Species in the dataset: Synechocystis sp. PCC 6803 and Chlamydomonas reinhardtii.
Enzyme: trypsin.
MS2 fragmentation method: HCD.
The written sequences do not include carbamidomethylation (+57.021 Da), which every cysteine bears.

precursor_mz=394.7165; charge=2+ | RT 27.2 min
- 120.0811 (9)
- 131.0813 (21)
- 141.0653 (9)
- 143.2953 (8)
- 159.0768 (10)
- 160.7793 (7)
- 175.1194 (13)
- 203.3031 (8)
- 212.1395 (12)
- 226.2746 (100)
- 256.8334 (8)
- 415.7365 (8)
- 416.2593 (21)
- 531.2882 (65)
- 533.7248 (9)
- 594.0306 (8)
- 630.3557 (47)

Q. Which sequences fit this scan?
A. GTVDQIR
Confidence in the match: strong

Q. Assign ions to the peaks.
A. 131.0813: a2, 141.0653: b2-H2O, 159.0768: b2, 175.1194: y1, 416.2593: y3, 531.2882: y4, 630.3557: y5

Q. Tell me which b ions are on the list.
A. b2.